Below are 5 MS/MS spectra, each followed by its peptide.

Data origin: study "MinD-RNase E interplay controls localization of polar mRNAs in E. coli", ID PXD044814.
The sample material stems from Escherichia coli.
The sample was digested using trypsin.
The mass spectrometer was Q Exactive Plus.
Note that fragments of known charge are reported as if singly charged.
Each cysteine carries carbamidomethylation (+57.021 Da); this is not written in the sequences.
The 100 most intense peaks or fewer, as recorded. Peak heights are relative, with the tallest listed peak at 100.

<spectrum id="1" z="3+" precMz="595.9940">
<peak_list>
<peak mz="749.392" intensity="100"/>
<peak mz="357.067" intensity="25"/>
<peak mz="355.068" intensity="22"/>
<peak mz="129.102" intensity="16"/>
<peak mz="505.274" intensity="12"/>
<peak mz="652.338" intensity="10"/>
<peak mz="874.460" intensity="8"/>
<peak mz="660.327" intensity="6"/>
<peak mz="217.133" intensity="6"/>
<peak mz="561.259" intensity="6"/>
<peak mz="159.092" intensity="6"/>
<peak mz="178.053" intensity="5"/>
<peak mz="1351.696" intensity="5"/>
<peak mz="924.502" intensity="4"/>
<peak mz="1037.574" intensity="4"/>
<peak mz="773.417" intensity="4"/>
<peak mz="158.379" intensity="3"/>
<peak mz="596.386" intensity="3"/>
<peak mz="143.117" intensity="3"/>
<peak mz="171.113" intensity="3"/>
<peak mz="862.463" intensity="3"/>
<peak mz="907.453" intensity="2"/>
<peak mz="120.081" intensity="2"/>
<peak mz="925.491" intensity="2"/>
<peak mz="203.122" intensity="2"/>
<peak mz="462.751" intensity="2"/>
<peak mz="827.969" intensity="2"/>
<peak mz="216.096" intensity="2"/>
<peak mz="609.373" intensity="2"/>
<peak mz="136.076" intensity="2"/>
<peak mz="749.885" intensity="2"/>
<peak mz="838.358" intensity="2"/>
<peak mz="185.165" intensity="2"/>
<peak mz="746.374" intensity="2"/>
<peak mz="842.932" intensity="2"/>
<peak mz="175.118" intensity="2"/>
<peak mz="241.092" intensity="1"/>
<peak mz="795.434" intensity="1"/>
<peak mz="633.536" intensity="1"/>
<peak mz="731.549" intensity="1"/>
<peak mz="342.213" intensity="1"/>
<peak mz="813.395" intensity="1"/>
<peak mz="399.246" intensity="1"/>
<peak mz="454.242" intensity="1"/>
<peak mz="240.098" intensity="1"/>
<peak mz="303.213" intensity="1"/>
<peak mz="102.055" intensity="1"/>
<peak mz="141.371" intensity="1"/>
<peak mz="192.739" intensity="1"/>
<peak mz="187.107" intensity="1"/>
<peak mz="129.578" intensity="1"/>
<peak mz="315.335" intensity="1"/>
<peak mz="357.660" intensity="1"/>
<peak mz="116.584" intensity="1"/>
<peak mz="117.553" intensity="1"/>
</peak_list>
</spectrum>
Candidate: VKNPGLWELPFGTTAR, probable, 90%
Formula: C83H128N22O22
Calculated monoisotopic mass: 1784.9574 Da
Precursor error: +1.6 ppm
Fragment ions: {"102.055": "immonium E", "120.081": "immonium F", "143.117": "internal-GL-CO", "159.092": "immonium W", "171.113": "internal-GL", "175.118": "y(1)", "342.213": "b(3)", "454.242": "b(8)-NH3++", "462.751": "b(8)++", "505.274": "y(5)", "609.373": "b(6)", "652.338": "y(6)", "749.392": "y(7)", "795.434": "b(7)", "862.463": "y(8)", "907.453": "b(8)-NH3", "924.502": "b(8)", "1037.574": "b(9)"}

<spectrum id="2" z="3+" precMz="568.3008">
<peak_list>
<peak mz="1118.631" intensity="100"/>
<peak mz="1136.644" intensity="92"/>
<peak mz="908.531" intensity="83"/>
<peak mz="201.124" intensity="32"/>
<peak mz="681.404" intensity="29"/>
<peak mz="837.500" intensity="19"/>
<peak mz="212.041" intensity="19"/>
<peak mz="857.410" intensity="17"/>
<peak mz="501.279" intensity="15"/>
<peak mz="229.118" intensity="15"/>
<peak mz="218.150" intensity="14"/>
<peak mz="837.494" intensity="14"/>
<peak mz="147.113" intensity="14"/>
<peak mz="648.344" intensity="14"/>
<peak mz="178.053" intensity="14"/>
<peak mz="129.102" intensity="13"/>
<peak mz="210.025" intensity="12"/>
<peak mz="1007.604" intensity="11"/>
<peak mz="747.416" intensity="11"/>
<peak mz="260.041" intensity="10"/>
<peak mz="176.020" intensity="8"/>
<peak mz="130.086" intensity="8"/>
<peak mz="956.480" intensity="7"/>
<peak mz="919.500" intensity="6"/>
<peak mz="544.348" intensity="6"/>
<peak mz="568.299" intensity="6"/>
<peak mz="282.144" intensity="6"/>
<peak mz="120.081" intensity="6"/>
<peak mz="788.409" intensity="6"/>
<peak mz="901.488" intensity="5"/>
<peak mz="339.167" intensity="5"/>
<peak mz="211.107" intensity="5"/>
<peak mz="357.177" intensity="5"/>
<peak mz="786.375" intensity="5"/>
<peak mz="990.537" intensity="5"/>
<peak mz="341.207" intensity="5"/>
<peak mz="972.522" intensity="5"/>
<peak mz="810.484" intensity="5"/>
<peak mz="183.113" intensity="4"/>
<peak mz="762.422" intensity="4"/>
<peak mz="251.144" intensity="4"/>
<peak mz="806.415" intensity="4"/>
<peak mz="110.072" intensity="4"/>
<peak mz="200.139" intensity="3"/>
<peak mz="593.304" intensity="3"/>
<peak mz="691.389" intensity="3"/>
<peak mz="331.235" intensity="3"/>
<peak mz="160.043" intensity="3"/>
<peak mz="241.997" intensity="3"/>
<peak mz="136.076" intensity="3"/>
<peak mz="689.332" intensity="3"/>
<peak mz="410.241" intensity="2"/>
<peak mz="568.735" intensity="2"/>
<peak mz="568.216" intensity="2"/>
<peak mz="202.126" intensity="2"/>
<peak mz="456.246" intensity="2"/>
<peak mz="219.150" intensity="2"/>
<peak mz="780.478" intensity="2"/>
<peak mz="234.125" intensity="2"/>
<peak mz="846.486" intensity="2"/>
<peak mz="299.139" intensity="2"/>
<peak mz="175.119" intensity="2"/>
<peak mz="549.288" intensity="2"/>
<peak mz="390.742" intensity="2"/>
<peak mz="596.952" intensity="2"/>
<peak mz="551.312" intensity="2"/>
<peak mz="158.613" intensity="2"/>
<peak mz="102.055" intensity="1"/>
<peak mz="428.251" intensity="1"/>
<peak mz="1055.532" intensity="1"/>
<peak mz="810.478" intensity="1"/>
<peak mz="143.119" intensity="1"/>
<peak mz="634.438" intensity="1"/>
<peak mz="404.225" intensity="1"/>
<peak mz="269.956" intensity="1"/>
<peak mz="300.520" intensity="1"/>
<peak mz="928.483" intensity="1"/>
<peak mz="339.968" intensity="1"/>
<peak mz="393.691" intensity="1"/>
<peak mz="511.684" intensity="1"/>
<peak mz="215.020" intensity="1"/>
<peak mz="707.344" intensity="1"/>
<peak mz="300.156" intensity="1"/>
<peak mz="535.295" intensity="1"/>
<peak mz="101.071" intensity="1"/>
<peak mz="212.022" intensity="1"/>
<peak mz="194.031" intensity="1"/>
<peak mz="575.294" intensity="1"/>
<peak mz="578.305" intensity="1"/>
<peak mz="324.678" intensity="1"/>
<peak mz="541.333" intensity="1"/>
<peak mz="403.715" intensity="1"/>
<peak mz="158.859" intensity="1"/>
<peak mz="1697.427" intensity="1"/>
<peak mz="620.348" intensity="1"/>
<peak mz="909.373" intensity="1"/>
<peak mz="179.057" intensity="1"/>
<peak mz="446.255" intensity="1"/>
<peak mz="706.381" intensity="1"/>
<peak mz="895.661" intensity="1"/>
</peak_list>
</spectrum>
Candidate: RGEDISAGAVVFPAGTR, probable, 90%
Formula: C73H119N23O24
Calculated monoisotopic mass: 1701.8798 Da
Precursor error: +0.4 ppm
Fragment ions: {"102.055": "immonium E", "120.081": "immonium F", "175.119": "y(1)", "251.144": "y(5)++", "324.678": "y(6)++", "393.691": "b(8)++", "404.225": "y(4)", "501.279": "y(5)", "568.299": "precursor+++", "593.304": "b(12)-NH3++", "648.344": "y(6)", "747.416": "y(7)", "786.375": "b(8)", "846.486": "y(8)", "857.410": "b(9)", "928.483": "a(10)", "956.480": "b(10)"}

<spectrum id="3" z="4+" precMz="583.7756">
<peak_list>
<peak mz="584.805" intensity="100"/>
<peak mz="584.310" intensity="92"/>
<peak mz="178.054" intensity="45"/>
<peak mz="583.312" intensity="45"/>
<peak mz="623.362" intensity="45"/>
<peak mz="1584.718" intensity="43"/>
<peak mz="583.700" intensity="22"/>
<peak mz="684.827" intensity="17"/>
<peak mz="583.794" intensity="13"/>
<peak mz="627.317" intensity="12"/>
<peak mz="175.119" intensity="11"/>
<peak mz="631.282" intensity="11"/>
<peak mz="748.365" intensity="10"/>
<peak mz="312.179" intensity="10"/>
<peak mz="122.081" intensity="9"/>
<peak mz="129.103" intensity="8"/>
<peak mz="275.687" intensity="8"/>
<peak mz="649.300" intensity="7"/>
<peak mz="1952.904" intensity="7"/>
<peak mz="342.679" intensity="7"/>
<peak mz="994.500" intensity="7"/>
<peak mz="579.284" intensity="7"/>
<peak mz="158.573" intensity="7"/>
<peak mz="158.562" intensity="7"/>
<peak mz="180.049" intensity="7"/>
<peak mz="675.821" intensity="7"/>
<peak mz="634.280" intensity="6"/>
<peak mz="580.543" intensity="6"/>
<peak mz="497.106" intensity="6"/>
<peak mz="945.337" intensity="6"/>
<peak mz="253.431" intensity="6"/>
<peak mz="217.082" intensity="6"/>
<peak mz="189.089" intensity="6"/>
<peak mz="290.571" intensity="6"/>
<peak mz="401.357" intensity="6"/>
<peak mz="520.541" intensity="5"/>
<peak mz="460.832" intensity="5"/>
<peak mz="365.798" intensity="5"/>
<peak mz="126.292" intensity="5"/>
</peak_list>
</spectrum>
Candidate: M[Oxidation]KNASTVSEDTASNQEPTLHR, probable, 90%
Formula: C93H154N30O38S
Calculated monoisotopic mass: 2331.0761 Da
Precursor error: -1.2 ppm
Fragment ions: {"175.119": "y(1)", "189.089": "internal-ST", "217.082": "internal-SE", "312.179": "y(2)", "579.284": "precursor-H2O++++", "623.362": "y(5)", "627.317": "y(11)++", "631.282": "b(6)-H2O", "649.300": "b(6)", "675.821": "y(12)-H2O++", "684.827": "y(12)++", "748.365": "b(7)", "994.500": "y(8)", "1584.718": "y(14)"}

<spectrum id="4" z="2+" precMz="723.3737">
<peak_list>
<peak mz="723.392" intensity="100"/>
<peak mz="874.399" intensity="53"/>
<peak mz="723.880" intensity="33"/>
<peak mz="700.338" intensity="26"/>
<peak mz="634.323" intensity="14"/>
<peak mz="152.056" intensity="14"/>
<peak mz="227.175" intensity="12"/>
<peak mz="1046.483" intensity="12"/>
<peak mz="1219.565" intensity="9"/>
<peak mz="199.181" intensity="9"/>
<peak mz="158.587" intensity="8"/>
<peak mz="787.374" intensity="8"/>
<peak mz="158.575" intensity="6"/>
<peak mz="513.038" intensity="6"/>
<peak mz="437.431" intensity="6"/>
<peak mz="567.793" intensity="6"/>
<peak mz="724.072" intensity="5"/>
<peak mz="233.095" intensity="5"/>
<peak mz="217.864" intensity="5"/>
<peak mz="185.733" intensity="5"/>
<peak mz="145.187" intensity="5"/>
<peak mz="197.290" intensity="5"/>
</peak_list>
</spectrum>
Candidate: LITMISSPNGEQR, probable, 90%
Formula: C60H104N18O21S
Calculated monoisotopic mass: 1444.7344 Da
Precursor error: -1.1 ppm
Fragment ions: {"199.181": "a(2)", "227.175": "b(2)", "233.095": "internal-TM", "700.338": "y(6)", "787.374": "y(7)", "874.399": "y(8)", "1219.565": "y(11)"}

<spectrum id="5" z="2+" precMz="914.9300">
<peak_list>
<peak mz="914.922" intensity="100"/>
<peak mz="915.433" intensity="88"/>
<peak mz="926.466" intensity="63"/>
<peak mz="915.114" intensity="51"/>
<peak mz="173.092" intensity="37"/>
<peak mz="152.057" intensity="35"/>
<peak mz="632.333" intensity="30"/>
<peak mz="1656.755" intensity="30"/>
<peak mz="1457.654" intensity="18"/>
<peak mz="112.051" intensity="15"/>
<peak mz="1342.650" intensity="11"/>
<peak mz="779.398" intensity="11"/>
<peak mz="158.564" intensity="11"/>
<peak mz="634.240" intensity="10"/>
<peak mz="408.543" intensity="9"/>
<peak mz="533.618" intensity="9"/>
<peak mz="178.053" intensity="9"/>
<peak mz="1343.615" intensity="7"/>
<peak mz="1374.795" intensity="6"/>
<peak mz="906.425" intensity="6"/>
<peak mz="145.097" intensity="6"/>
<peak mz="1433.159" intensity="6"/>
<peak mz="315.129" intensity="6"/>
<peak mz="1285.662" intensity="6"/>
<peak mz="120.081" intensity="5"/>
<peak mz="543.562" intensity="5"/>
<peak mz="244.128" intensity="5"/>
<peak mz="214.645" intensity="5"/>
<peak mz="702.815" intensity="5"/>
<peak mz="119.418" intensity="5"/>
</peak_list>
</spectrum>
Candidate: TAAQDGDMIFFGADNKK, probable, 90%
Formula: C79H121N21O27S
Calculated monoisotopic mass: 1827.8461 Da
Precursor error: -0.4 ppm
Fragment ions: {"120.081": "immonium F", "145.097": "a(2)", "173.092": "b(2)", "244.128": "b(3)", "315.129": "internal-AQD", "632.333": "y(6)", "779.398": "y(7)", "914.922": "precursor++", "926.466": "y(8)", "1342.650": "y(12)", "1457.654": "y(13)", "1656.755": "y(15)"}